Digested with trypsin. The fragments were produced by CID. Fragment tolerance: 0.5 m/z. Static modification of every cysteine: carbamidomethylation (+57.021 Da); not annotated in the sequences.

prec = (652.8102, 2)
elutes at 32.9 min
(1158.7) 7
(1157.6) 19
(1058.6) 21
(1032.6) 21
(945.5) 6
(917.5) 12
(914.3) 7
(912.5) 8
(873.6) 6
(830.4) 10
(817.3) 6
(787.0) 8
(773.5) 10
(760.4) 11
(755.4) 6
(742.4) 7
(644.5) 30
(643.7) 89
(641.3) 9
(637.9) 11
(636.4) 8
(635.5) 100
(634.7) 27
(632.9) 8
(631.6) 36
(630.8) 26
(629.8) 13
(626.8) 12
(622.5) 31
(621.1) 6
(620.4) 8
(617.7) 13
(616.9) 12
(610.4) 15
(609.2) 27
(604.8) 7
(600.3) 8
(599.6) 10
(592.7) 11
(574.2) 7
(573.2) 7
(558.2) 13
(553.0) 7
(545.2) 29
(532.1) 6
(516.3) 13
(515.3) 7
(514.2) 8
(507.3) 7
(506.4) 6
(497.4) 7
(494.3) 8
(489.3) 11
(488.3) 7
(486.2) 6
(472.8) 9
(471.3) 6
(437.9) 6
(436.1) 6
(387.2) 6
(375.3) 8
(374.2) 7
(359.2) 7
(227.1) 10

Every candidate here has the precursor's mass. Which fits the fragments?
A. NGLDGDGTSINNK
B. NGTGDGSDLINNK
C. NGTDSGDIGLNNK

Chosen: C (NGTDSGDIGLNNK). How many b and y ions does each candidate match? 4 for A, 6 for B and 13 for C.

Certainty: 0.99
Assigned peaks: 643.7 -> precursor-H2O(2+); 545.2 -> y5; 1032.6 -> y10; 917.5 -> y9; 760.4 -> b8; 830.4 -> y8; 773.5 -> y7; 514.2 -> b6-H2O; 912.5 -> b10-H2O; 375.3 -> y3; 488.3 -> y4; 742.4 -> b8-H2O; 532.1 -> b6; 387.2 -> y7(2+); 817.3 -> b9; 755.4 -> y7-H2O; 471.3 -> y4-NH3